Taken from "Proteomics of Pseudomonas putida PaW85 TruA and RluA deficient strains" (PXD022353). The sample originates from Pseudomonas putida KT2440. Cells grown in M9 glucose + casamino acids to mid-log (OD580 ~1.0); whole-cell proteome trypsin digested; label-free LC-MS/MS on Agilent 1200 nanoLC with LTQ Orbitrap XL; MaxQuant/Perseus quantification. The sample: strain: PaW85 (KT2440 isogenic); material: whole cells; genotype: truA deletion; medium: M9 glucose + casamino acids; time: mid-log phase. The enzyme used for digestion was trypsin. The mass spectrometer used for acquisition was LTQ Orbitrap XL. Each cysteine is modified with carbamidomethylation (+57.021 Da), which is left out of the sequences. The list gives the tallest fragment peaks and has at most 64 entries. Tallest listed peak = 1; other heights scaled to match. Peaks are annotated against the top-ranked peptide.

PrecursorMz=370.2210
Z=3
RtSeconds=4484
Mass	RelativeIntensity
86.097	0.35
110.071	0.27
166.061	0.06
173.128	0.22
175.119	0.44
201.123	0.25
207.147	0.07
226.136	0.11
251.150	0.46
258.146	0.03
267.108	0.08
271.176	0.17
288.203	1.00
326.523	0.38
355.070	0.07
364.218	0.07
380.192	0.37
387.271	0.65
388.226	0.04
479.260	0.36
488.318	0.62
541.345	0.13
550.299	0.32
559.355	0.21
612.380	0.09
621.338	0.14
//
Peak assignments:
175.119: y1
288.203: y2
387.271: y3
488.318: y4
559.355: y5
251.150: b2
380.192: b3
479.260: b4
550.299: b5
621.338: b6
271.176: y2-NH3
541.345: y5-H2O
612.380: y6-H2O
364.218: parent-H2O(3+)
173.128: int. TV-CO
201.123: int. TV
267.108: int. HE
86.097: immonium L/I
110.071: immonium H
Leading candidate: LHEVAATVLR, 99%
Error: +1.0 ppm
Bonds covered: 8 of 9
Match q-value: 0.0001
Protein match: Aminoglycoside phosphotransferase domain-containing protein (PP_4684, Q88DY4)
Organism: Pseudomonas putida
Neutral mass: 1107.641 Da